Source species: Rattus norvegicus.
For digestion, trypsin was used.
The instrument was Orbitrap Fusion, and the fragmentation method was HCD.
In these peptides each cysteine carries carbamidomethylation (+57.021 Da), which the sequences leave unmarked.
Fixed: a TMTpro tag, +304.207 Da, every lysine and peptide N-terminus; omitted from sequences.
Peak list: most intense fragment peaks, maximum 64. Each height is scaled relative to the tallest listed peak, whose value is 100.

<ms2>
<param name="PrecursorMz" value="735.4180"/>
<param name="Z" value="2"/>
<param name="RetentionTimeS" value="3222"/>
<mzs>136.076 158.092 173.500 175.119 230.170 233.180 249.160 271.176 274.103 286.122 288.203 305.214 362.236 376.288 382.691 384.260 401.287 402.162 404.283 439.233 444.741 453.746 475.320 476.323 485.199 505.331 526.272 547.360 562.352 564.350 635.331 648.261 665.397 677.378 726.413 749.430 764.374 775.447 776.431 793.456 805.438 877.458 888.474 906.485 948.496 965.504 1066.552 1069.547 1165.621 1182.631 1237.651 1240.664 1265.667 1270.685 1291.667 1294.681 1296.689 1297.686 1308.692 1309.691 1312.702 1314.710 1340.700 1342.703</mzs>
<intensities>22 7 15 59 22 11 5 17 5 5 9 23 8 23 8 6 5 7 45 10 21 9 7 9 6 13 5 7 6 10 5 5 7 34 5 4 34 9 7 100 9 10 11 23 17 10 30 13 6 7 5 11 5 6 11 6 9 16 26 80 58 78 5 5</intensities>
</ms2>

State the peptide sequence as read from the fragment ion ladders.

The precursor at m/z 735.4180 with charge 2+ has a neutral mass of 1468.821 Da.

y-ion series, C-terminus onward, starting at 19.018 (water plus a proton):
y1 175.119: +156.101 = R
y2 288.203: +113.084 = L/I
y3 401.287: +113.084 = L/I
y4 564.350: +163.063 = Y
y5 665.397: +101.047 = T
y6 793.456: +128.059 = Q
y8 965.504: +172.048 = a gap consistent with D + G
y9 1066.552: +101.048 = T
From the final y ion to the full peptide (MH+): 403.28 = V with the terminal +304.21

b series from the N-terminal end, starting value H+ (1.007):
b1 404.283: +403.276 = V with the terminal +304.21
b2 505.331: +101.048 = T
b3 562.352: +57.021 = G
b4 677.378: +115.026 = D
b5 805.438: +128.060 = Q
b6 906.485: +101.047 = T
b7 1069.547: +163.062 = Y
b8 1182.631: +113.084 = L/I
Whole peptide (MH+, less water) minus the last b ion: 269.19 = a gap consistent with L/I + R

The peptide VTGDQTYLLR is the match, with a theoretical mass of 1468.821 Da. Telling L from I takes more than these masses.

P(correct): 99%
Peaks accounted for: 136.076: imm Y; 158.092: y1-NH3+; 175.119: y1+; 271.176: y2-NH3+; 274.103: TGD internal; 288.203: y2+; 305.214: tag ion; 376.288: a1+; 384.260: y3-NH3+; 401.287: y3+; 402.162: TGDQ internal; 404.283: b1+; 505.331: b2+; 562.352: b3+; 564.350: y4+; 665.397: y5+; 677.378: b4+; 726.413: precursor-H2O++; 775.447: y6-H2O+; 776.431: y6-NH3+; 793.456: y6+; 805.438: b5+; 888.474: b6-H2O+; 906.485: b6+; 965.504: y8+; 1066.552: y9+; 1069.547: b7+; 1182.631: b8+